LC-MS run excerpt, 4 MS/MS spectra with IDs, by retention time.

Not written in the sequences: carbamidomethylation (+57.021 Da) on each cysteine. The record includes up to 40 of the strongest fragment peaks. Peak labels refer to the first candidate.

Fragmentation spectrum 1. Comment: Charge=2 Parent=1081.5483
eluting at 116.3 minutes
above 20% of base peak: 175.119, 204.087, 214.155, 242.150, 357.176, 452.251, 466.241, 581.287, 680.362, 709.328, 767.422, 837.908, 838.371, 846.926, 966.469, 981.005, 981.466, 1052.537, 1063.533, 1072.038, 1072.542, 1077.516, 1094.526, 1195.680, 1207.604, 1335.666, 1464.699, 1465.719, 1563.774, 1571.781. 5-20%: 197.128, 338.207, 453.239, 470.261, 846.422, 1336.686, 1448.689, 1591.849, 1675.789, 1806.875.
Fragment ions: 175.119 y1, 214.155 a2, 242.150 b2, 338.207 b3-NH3, 357.176 int LDQ, 452.251 b4-H2O, 453.239 b4-NH3, 466.241 y3, 470.261 b4, 581.287 b5-NH3, 680.362 b6-NH3, 709.328 y5, 837.908 y13-NH3++, 838.371 y6, 846.422 y13++, 846.926 y13++ 13C, 966.469 y7, 1072.038 precursor-H2O++, 1072.542 precursor-NH3++, 1094.526 y8, 1207.604 y9, 1335.666 y10, 1464.699 y11, 1563.774 y12, 1806.875 y14
Top hit: QLLDQVEQIQKEQDYQR at M+1 - 90%
Elemental formula: C92H149N27O33
Monoisotopic mass: 2160.0811 Da
Intensity explained: 69%
From protein: Transmembrane emp24 domain-containing protein 4 (TMED4, Q7Z7H5)
Protein positions: 162-178
Protein's organism: Homo sapiens
Precursor neutral mass: 2161.082 Da (M+1 peak)

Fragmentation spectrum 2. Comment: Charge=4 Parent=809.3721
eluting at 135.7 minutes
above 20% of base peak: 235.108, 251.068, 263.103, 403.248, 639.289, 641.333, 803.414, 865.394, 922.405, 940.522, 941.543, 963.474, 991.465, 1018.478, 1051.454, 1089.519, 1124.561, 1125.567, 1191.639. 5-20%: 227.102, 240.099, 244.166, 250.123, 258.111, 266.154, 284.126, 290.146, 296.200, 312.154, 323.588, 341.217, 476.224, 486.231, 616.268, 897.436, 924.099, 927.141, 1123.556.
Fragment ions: 227.102 int EP, 235.108 a2, 240.099 int EQ-H2O, 258.111 int EQ, 263.103 b2, 284.126 int EGP, 290.146 y2, 476.224 y3, 639.289 y4, 865.394 y6, 922.405 y7, 1051.454 y8
Top hit: FDSDAASPREEPRAPWIEQEGPEYWDR at M+1 - 90%
Elemental formula: C143H201N39O48
Monoisotopic mass: 3232.4486 Da
Intensity explained: 46%
From protein: HLA class I histocompatibility antigen, B alpha chain (HLA-B, P01889)
Protein positions: 60-86
Protein's organism: Homo sapiens
Precursor neutral mass: 3233.459 Da (M+1 peak)

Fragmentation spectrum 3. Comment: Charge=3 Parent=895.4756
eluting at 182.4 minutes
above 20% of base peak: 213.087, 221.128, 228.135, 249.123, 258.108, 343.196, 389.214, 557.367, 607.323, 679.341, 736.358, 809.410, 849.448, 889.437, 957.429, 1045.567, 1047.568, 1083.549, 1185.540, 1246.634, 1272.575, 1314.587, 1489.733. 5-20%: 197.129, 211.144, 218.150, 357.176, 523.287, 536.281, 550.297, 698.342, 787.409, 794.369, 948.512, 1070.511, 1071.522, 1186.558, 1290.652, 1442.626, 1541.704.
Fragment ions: 197.129 int PV, 218.150 y2, 228.135 int QV, 258.108 b3, 357.176 b4, 389.214 y4, 523.287 y10++, 536.281 y5, 607.323 y6, 679.341 y13-NH3++, 698.342 b7, 736.358 y7, 809.410 b8-NH3, 849.448 y8, 948.512 y9, 1045.567 y10, 1083.549 b10, 1246.634 y12
Top hit: GAEVNQVKEQLLQSNPVLEAFGNAK at M+1 - 90%
Elemental formula: C117H191N33O39
Monoisotopic mass: 2682.3977 Da
Intensity explained: 45%
From protein: Unconventional myosin-Ib (MYO1B, O43795)
Protein positions: 132-156
Protein's organism: Homo sapiens
Precursor neutral mass: 2683.405 Da (M+1 peak)

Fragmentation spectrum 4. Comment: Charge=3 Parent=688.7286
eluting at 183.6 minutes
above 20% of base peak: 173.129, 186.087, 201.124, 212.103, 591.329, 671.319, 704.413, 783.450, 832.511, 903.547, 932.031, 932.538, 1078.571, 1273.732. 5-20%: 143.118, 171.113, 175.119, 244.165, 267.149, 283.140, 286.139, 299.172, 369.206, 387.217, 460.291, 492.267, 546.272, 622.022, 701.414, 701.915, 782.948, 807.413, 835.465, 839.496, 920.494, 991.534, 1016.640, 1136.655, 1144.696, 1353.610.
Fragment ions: 173.129 a2, 175.119 y1, 186.087 int GQ, 201.124 b2, 299.172 int GQL, 387.217 b7-NH3++, 460.291 y4, 591.329 y5, 701.414 y12++, 701.915 y12++ 13C, 704.413 y6, 782.948 y13++, 783.450 y13++ 13C, 832.511 y7, 839.496 y14++, 903.547 y8, 932.031 y16++, 932.538 y16++ 13C, 1016.640 y9, 1144.696 y10, 1273.732 y11
Top hit: TVGQLYKEQLAKLMATLR at M+1 - 90%
Elemental formula: C92H159N25O26S
Monoisotopic mass: 2062.1609 Da
Intensity explained: 67%
From protein: Myosin-9 (MYH9, P35579)
Protein positions: 645-662
Protein's organism: Homo sapiens
Precursor neutral mass: 2063.164 Da (M+1 peak)

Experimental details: Sample source (organism): Homo sapiens. Recorded for this sample: material: colon mucosa biopsy; clinical group: rheumatoid arthritis, gastrointestinal healthy; method: label-free LC-MS/MS, Q Exactive Plus, positive DDA. Digestion: trypsin. The peptide ions were fragmented by HCD.